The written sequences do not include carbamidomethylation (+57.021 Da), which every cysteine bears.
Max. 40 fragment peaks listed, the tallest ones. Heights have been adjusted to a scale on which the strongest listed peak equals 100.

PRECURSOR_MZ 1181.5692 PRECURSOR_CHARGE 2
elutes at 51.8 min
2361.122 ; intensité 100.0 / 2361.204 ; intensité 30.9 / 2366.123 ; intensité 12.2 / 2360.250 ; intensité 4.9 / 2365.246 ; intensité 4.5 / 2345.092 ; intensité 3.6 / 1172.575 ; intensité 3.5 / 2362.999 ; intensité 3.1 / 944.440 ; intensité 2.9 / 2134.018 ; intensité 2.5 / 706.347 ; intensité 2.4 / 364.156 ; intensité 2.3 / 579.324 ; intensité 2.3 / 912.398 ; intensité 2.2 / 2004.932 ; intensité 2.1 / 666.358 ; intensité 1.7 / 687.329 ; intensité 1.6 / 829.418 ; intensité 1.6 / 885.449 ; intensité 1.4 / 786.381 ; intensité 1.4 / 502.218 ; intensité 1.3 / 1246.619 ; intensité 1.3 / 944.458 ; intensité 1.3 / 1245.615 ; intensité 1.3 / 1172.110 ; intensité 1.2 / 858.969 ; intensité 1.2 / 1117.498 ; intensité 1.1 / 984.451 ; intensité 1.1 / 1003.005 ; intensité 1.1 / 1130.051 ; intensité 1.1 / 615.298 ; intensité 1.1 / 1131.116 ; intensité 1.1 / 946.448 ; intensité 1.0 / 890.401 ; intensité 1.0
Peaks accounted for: 502.218 is b5 | 579.324 is y5 | 615.298 is b6 | 666.358 is y6 | 829.418 is y7 | 890.401 is b8 | 944.440 is y8 | 1003.005 is y18(2+) | 1117.498 is b10 | 1172.575 is prec-18(2+) | 1245.615 is y11 | 1246.619 is y11 iso1 | 2004.932 is y18 | 2134.018 is y19
Call: VEEGSLQM[Oxidation]QVTSLDYSSFLGR (0.90)
Mods: oxidation on M8
Theoretical neutral mass: 2361.1158 Da
Error: +3.4 ppm
Intensity explained: 12%
Cleavages seen: 10 of 20
Source protein: Large ribosomal subunit assembly factor BipA (typA, A0A3M7L8W5)
Organism: Chryseobacterium nematophagum
Order not fixed by the main ion series: V1-E2, G4-S5, Q7-M8, Q9-V10, T11-L13, S17-R21

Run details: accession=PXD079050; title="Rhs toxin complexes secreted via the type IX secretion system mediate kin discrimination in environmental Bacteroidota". Source organism: Chryseobacterium nematophagum. Experimental condition: material: culture supernatant (secreted proteins); time: overnight culture; extract: TCA precipitation. For digestion, trypsin was used. Instrument used: timsTOF HT.